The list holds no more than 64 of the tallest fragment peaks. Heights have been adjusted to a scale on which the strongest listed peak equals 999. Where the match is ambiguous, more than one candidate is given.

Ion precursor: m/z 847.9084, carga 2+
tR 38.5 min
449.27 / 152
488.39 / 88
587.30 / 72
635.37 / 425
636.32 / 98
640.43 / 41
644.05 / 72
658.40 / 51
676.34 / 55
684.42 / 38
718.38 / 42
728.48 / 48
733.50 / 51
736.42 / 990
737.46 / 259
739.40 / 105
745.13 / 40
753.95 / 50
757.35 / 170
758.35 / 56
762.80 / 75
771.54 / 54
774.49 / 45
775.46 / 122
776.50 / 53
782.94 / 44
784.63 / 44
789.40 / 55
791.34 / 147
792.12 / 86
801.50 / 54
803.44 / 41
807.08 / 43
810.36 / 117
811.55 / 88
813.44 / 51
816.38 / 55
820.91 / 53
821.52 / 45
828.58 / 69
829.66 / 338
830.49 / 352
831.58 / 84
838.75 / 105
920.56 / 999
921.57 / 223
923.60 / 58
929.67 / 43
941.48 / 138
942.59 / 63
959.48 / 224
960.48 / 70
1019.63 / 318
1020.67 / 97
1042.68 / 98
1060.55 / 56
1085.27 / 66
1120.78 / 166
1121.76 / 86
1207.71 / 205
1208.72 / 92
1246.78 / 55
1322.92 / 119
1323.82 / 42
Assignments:
449.27: y5
488.39: b5
635.37: y7
636.32: y7 13C
658.40: b7-H2O
676.34: b7
718.38: y8-H2O
736.42: y8
737.46: y8 13C
757.35: b8-H2O
775.46: b8
776.50: b8 13C
828.58: b9-H2O
920.56: y10
921.57: y10 13C
941.48: b10-H2O
959.48: b10
960.48: b10 13C
1019.63: y11
1020.67: y11 13C
1042.68: b11-H2O
1060.55: b11
1120.78: y12
1121.76: y12 13C
1207.71: y13
1208.72: y13 13C
1246.78: b13
1322.92: y14
1323.82: y14 13C
Assignment: IGN[+0.9840]SDSTVAITGESGTGK [high, 95%]
PTMs: deamidation on N3
Formula: C68H115N19O31
Monoisotopic mass: 1693.8006 Da
Source protein: Transcriptional regulator, sigma-54-dependent (CD630_20920, Q188F9)
Location: 44-61
Neutral mass: 1693.802 Da
Order not fixed by the main ion series: I1-S4, A9-I10, G12-E13, S14-K18

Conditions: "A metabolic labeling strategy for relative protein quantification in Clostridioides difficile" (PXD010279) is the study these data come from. Taxon: Clostridioides difficile 630. Experimental condition: strain: 630Δerm; material: cells; extract: cytosolic protein fraction; medium: brain heart infusion (BHI) complex medium; time: late exponential phase; internal standard: 15N-labelled cells grown on 15N-CDCM. Digestion of the proteins employed trypsin. Measured on LTQ Orbitrap Velos (CID). Expect fragment mass errors of up to 0.5 m/z.